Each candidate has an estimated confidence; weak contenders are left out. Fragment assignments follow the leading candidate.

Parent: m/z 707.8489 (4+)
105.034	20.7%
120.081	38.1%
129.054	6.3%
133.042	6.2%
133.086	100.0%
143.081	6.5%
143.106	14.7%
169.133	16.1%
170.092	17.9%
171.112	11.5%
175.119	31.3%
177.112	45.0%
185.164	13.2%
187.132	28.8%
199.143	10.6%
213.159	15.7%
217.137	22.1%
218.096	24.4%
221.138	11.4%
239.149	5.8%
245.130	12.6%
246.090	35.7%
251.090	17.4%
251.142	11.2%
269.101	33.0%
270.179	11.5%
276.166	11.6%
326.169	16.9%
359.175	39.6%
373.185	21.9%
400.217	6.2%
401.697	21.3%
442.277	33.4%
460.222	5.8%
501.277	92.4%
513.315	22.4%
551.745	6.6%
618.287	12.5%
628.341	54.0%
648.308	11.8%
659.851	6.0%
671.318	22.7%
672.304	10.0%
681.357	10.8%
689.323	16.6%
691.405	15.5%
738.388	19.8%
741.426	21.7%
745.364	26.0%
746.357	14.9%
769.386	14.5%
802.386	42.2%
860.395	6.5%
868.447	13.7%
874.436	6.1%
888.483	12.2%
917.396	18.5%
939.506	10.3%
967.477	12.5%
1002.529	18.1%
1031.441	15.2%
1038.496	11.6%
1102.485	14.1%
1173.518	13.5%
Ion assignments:
- C(cam) immonium, 133.042
- y1, 175.119
- a2, 218.096
- b2, 246.090
- y4(2+), 251.142
- internal VVA, 270.179
- y2, 276.166
- internal PLD, 326.169
- b3, 359.175
- y6(2+), 373.185
- y7(2+), 401.697
- b4, 460.222
- y4, 501.277
- y10(2+), 551.745
- b6, 618.287
- y5, 648.308
- b7-H2O, 671.318
- b7-NH3, 672.304
- b7, 689.323
- y7-CH4SO, 738.388
- y6, 745.364
- y7, 802.386
- y9, 1031.441
- y10-CH4SO, 1038.496
- y10, 1102.485
- y11, 1173.518
Best candidate: NMITGTAPLDGC(+57.02)ILVVAANDGPM(+15.99)PQTR (prob. 99%)
Formula: C118H198N34O40S3 | Error: -0.1 ppm | Share of listed intensity explained: 43% | Cleavages seen: 14 of 26 | Protein match: Elongation factor Tu, mitochondrial (TUFM, P49411) | Species: Homo sapiens | Observed mass: 2827.366 Da | Order not shown by the fragments: N1-M2, G5-T6, P8-V16, N19-D20, P24-Q25

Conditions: Sample: Homo sapiens. The sample: material: colorectal tissue, microdissected cells (FFPE); clinical group: adenoma. Protease: trypsin. Precursor fragmentation: HCD.